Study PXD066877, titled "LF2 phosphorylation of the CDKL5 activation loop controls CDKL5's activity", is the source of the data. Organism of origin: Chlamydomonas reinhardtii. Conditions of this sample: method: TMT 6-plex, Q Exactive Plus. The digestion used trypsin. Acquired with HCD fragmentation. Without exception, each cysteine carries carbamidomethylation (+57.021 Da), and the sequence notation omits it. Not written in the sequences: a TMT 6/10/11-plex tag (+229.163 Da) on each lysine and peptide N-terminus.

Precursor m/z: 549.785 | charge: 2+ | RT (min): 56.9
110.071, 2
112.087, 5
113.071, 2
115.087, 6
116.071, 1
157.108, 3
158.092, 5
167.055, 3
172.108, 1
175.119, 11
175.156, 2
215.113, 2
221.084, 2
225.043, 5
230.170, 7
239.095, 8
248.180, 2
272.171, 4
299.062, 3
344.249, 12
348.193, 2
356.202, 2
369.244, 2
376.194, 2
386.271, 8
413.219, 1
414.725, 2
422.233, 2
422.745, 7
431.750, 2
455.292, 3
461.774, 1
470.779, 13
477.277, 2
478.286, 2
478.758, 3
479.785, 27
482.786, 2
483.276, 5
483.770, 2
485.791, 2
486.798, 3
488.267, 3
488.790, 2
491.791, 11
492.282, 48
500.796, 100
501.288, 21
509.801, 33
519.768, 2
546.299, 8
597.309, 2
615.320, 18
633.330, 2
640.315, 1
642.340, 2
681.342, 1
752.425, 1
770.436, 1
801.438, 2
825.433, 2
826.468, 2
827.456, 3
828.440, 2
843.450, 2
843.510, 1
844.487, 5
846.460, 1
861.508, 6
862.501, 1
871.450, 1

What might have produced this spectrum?
1) RS(ph)GLGSGR 95%

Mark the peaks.
imm R-NH3 = 112.087, y1-H2O = 157.108, y1-NH3 = 158.092, y1 = 175.119, y2-NH3 = 215.113, tag ion = 230.170, y4 = 376.194, b1 = 386.271, b2-H3PO4 = 455.292, precursor-H3PO4++ = 500.796, y6 = 546.299, y7-H3PO4 = 615.320, b7-H3PO4 = 826.468

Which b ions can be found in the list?
b1.

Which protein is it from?
Uncharacterized protein (CHLRE_12g531800v5, A8IVW2), residues 6 to 13.

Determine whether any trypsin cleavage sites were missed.
1 found, after R1.